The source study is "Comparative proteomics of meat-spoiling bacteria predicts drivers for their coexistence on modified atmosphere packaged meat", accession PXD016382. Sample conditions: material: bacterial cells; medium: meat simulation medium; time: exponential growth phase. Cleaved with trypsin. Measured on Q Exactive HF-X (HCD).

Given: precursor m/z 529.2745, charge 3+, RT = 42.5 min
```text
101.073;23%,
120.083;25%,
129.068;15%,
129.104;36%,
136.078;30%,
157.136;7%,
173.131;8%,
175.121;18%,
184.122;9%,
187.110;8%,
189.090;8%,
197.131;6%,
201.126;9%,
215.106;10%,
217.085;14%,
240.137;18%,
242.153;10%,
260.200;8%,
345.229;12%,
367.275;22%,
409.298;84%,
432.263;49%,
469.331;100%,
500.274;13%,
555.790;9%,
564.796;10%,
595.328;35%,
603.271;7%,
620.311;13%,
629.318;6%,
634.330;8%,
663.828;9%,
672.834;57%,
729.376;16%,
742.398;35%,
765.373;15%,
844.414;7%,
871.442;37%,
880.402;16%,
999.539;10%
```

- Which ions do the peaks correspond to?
  a2 = 101.073; imm(F) = 120.083; b2 = 129.068; imm(Y) = 136.078; LS-CO internal = 173.131; y1 = 175.121; SE-CO internal = 189.090; LS internal = 201.126; SE internal = 217.085; b3 = 242.153; y3 = 345.229; y4 = 432.263; y8 2+ = 500.274; y9-H2O 2+ = 555.790; y9 2+ = 564.796; y5 = 595.328; y10-H2O 2+ = 620.311; y10 2+ = 629.318; y11-H2O 2+ = 663.828; y11 2+ = 672.834; y12 2+ = 729.376; y6 = 742.398; b8 = 844.414; y7 = 871.442; y8 = 999.539

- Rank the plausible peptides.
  {"GALSEEKEFYSAVR": "99%"}

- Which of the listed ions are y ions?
  y1, y3, y4, y5, y6, y7, y8, y9, y10, y11 and y12.

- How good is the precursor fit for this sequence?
  Taking 529.2667 as the calculated m/z, the error equals +14.7 ppm.

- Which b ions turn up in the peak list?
  b2, b3 and b8.